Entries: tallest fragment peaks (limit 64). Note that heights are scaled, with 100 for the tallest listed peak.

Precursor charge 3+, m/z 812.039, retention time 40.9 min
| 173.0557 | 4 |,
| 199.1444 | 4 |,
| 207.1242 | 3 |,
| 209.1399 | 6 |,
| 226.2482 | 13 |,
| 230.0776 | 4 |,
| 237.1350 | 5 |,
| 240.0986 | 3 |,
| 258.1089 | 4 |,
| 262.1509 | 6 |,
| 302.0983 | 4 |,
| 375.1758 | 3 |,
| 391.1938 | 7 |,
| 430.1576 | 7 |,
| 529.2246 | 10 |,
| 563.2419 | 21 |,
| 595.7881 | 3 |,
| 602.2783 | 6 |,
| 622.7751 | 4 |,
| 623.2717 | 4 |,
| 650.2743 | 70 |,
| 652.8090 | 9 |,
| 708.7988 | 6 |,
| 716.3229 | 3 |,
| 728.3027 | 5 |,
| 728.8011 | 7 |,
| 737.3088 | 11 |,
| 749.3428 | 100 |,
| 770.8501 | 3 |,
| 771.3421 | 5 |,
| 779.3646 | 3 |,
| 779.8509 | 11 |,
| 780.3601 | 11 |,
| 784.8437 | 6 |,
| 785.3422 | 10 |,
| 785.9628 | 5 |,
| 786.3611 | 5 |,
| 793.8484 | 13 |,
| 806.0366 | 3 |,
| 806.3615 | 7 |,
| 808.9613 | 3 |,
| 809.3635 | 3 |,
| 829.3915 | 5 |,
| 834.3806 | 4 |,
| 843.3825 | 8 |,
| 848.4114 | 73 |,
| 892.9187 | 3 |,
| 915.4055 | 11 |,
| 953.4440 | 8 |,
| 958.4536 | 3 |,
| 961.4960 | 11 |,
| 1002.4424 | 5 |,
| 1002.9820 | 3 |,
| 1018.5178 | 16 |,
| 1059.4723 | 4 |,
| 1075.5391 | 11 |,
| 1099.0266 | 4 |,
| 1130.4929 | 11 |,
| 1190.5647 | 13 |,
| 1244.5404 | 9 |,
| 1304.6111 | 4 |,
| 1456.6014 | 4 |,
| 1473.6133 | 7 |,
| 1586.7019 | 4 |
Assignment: GDEQVKEESGANN[Deamidated]GGLVVSGDESR [0.99]
Backbone bonds with an ion: 18 of 23; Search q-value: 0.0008; Stretches of unproven order: G1-D2, K6-E7, G10-A11, G20-D21, S23-R24
Peak labels: 262.15 y2, 391.19 y3, 563.24 y5, 650.27 y6, 749.34 y7, 375.18 y7^2, 848.41 y8, 961.50 y9, 1018.52 y10, 1075.54 y11, 1190.56 y12, 595.79 y12^2, 1304.61 y13, 652.81 y13^2, 953.44 y19^2, 1002.98 y20^2, 173.06 b2, 302.10 b3, 430.16 b4, 529.22 b5, 786.36 b7, 915.41 b8, 1002.44 b9, 1130.49 b11, 1244.54 b12, 622.78 b12^2, 708.80 b14^2, 1473.61 b15, 737.31 b15^2, 1586.70 b16, 793.85 b16^2, 843.38 b17^2, 892.92 b18^2, 728.30 b15-H2O^2, 728.80 b15-NH3^2, 784.84 b16-H2O^2, 785.34 b16-NH3^2, 834.38 b17-H2O^2, 806.04 parent-H2O^3, 806.36 parent-NH3^3, 199.14 VV internal, 230.08 NN[Deamidated] internal, 240.10 EQ-H2O internal, 258.11 EQ internal, 623.27 b12^2 isotope

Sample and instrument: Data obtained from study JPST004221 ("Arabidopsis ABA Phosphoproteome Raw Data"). Sampled organism(s): Arabidopsis thaliana. Digestion: trypsin. Setup: Q Exactive, HCD.